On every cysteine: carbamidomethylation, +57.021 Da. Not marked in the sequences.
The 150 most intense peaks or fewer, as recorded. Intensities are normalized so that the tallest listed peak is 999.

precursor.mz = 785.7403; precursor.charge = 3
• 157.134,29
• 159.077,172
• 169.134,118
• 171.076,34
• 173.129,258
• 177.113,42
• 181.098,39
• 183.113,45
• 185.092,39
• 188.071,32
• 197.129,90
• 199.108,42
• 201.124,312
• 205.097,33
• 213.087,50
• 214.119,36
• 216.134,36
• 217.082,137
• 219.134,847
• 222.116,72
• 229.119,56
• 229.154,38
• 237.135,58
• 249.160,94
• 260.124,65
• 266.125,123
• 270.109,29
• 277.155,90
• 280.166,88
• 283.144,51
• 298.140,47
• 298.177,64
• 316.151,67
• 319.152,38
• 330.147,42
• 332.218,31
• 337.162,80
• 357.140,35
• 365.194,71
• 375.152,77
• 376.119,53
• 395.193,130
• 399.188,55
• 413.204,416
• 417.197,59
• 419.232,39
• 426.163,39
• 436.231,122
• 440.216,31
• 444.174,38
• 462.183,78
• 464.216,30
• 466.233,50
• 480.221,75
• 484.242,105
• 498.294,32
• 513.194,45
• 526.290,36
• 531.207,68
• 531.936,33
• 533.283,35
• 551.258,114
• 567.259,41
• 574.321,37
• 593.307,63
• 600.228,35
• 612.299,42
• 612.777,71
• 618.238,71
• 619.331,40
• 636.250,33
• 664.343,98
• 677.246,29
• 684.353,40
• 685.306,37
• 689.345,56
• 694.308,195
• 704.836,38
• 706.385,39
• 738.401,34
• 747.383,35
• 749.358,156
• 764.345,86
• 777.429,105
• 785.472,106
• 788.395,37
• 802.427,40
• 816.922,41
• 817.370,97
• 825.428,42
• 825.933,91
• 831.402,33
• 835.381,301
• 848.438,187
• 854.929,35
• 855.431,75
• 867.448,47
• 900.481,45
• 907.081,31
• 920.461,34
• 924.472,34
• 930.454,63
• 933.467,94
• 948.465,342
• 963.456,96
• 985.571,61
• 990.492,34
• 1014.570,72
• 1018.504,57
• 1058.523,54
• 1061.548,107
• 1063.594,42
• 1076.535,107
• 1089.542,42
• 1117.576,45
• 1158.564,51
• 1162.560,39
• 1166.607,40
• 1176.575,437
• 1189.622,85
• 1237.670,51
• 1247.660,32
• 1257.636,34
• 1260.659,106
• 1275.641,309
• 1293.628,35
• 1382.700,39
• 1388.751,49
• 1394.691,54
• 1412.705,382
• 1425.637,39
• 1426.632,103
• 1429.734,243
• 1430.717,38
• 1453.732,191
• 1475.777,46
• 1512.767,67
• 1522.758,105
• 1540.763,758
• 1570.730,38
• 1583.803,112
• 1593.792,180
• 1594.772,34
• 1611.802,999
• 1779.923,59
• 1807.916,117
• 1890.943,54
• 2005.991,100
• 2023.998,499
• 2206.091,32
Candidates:
#1 SATDSSSKAIIDVHQAPVTDISL	0.99
PTMs: none
Calculated mass: 2354.1965 Da
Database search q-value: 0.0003
From protein: Pre-mRNA-processing factor 19 (prp-19, Q10051)
Protein positions: 279-301
Taxon: Caenorhabditis elegans
Neutral mass: 2354.199 Da
Peak annotations:
b2 159.077
int(PV-CO) 169.134
int(PV) 197.129
y2-H2O 201.124
int(SK) 216.134
int(TD) 217.082
y2 219.134
int(ID) 229.119
int(VH) 237.135
b3 260.124
int(HQ) 266.125
int(PVT-H2O) 280.166
int(VTD-H2O) 298.140
int(PVT) 298.177
int(VTD) 316.151
y3 332.218
int(HQA) 337.162
b4-H2O 357.140
int(VHQ) 365.194
b4 375.152
int(PVTD) 413.204
int(TDIS) 417.197
int(VHQA) 436.231
b5-H2O 444.174
b5 462.183
int(DVHQ) 480.221
int(PVTDI) 526.290
b6-H2O 531.207
b7-H2O 618.238
b7 636.250
b8 764.345
b9-H2O 817.370
b9 835.381
b17²⁺ 854.929
b10-H2O 930.454
b10 948.465
b11 1061.548
b12-H2O 1158.564
b12 1176.575
b13-H2O 1257.636
b13 1275.641
b14-H2O 1394.691
b14 1412.705
a15 1512.767
b15-H2O 1522.758
b15 1540.763
a16 1583.803
b16-H2O 1593.792
b16-NH3 1594.772
b16 1611.802
a18 1779.923
b18 1807.916
b19-H2O 1890.943
b20-H2O 2005.991
b20 2023.998
b22-H2O 2206.091

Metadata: The sample derives from Caenorhabditis elegans. Digested with chymotrypsin.